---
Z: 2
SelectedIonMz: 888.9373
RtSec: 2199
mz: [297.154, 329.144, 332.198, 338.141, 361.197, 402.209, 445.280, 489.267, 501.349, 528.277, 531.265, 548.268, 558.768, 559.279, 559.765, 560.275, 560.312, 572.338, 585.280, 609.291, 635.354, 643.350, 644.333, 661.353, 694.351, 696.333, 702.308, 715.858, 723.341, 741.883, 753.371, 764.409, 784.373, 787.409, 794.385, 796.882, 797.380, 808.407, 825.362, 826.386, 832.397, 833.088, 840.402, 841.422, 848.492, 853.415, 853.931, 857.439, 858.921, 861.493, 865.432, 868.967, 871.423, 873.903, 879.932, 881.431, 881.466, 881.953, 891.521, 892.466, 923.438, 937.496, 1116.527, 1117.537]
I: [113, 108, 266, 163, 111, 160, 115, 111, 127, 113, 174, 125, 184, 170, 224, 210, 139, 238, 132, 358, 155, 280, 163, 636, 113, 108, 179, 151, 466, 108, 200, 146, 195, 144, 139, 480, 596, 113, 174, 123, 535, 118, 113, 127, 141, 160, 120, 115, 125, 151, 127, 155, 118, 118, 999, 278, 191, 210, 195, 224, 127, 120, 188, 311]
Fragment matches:
1116.527  y10+
558.768  y10++
609.291  y11++ +T
723.341  y13++ +LD
796.882  y14++ +F
832.397  y15++ +A
332.198  b3+ +IAF
445.280  b4+ +L
560.312  b5+ +D
661.353  b6+ +T
643.350  b6-H2O+
879.932  prec-H2O++
797.380  y14++ isotope
Candidates:
#1 IAFLDTPGHEAFTAMR | 0.90
Modified residues: none
Chemical formula: C80H121N21O23S
Calculated monoisotopic mass: 1775.8665 Da
Precursor error: -3.6 ppm
Explained intensity: 40%
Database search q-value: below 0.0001
Protein: Translation initiation factor IF-2 (infB, A0A444VUC0)

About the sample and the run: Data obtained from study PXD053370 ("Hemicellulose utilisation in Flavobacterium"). This one is from Flavobacterium sp. F52. Sample conditions: strain: DSM2064 (UW101); material: whole cells; medium: minimal A medium with glucose. Protease: trypsin. Measured on Orbitrap Fusion.